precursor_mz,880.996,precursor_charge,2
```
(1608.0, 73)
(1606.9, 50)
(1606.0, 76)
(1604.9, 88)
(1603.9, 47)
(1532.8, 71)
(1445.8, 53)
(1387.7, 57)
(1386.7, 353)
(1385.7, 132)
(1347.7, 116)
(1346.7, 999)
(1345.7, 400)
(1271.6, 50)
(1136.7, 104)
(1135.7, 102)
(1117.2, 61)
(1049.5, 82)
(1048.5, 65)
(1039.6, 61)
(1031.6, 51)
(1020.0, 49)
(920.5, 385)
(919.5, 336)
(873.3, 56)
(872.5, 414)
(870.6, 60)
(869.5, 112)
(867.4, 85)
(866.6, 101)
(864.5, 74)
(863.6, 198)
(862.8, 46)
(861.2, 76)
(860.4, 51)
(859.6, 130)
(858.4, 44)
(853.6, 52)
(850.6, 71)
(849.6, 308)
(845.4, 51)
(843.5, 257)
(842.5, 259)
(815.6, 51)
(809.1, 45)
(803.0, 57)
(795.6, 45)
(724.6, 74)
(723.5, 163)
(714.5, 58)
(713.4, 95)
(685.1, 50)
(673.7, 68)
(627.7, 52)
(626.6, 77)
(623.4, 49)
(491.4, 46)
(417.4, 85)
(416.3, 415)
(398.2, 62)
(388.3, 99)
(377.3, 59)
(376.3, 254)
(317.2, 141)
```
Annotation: 376.3 -> y1 +K[TMT6plex] | 491.4 -> y2 +D | 723.5 -> y4 +TM | 919.5 -> y6 +PV | 1048.5 -> y7 +E | 1135.7 -> y8 +S | 1345.7 -> y10 +PL | 317.2 -> b1 +[TMT6plex]-S | 416.3 -> b2 +V | 713.4 -> b5 +PLS | 842.5 -> b6 +E | 1385.7 -> b11 | 1031.6 -> y7-NH3 | 398.2 -> b2-H2O | 388.3 -> a2 | 377.3 -> y1 13C | 417.4 -> b2 13C | 714.5 -> b5 13C | 724.6 -> y4 13C
Candidates:
  [TMT6plex]-SVPLSEPVTMDK[TMT6plex]	secure, 99%
PTMs: a TMT 6/10/11-plex tag on the N-terminus and a TMT 6/10/11-plex tag on K12
Molecular formula: C72[13C]8H135N15[15N]2O24S
Source protein: RNA helicase aquarius (AQR, O60306)
Protein positions: 235-246
Organism: Homo sapiens

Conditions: Organism of origin: Homo sapiens. The peptides come from proteins digested with trypsin. Spectra were recorded on Orbitrap Fusion Lumos using CID fragmentation. MS2 resolution: low (0.5 m/z tolerance).